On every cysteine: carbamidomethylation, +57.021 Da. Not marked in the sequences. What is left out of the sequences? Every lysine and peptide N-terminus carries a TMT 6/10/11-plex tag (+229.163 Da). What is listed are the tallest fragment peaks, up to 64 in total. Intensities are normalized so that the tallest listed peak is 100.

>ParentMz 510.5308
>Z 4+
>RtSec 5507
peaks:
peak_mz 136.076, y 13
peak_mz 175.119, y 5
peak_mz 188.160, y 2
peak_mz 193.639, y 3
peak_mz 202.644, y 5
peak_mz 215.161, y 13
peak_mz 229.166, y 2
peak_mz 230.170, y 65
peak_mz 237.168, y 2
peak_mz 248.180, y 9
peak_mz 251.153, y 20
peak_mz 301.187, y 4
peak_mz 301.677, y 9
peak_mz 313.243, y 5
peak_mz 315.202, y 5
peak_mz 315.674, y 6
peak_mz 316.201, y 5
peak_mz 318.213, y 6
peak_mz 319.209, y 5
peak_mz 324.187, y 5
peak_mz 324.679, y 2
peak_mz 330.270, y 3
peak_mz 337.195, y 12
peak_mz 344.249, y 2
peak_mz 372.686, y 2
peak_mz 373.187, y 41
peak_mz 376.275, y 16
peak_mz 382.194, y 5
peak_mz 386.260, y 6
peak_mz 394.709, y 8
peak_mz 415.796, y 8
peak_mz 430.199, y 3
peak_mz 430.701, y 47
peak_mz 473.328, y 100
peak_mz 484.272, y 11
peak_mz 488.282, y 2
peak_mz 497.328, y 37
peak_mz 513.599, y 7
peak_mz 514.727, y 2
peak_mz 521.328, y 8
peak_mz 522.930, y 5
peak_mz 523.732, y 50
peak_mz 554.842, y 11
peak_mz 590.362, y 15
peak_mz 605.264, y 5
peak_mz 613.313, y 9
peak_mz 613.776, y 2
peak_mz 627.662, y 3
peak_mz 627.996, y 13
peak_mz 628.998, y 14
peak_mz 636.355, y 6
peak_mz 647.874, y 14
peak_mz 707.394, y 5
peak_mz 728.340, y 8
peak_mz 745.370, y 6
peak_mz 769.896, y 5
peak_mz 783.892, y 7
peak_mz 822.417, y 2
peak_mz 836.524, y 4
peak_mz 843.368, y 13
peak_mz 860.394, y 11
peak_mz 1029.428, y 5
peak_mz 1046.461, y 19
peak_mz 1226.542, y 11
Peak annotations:
| m/z | ion |
|---|---|
| 473.328 | y2 |
| 230.170 | intact tag |
| 523.732 | b7++ |
| 430.701 | b5++ |
| 373.187 | b4++ |
| 497.328 | y4++ |
| 251.153 | b2++ |
| 1046.461 | b7 |
| 376.275 | y1 |
| 590.362 | y6++ |
| 647.874 | y7++ |
| 843.368 | b5-NH3 |
| 136.076 | imm. Y |
| 554.842 | y5++ |
| 484.272 | b2-NH3 |
| 860.394 | b5 |
| 613.313 | b3-NH3 |
| 415.796 | y3++ |
| 728.340 | b4-NH3 |
| 521.328 | int YK |
| 783.892 | b9++ |
| 315.674 | b3++ |
| 745.370 | b4 |
| 636.355 | int DYK |
| 605.264 | b8++ |
| 1029.428 | b7-NH3 |
| 707.394 | int ADYK |
| 522.930 | b9+++ |
| 193.639 | b1++ |
| 237.168 | y2++ |
| 514.727 | b7-H2O++ |
Candidate peptides:
#1 RDEDDADYKPK (very high)
PTMs: only the fixed ones; Mass error: +0.1 ppm; Backbone bonds with an ion: 10 of 10; Protein: DNA topoisomerase 1 (TOP1, P11387); Location: 140-150; Precursor neutral mass: 2038.094 Da; Specificity: one end was not made by the enzyme

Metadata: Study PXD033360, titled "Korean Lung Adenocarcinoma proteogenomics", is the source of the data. Taxon: Homo sapiens. Sample details: material: lung tissue; clinical group: never-smoker lung adenocarcinoma without EGFR or ALK alteration; extract: tryptic peptides, high-pH reversed-phase fraction, global proteome; fraction: 22. Peptides were generated by digestion with trypsin. Spectra were acquired by HCD fragmentation; the instrument was Q Exactive.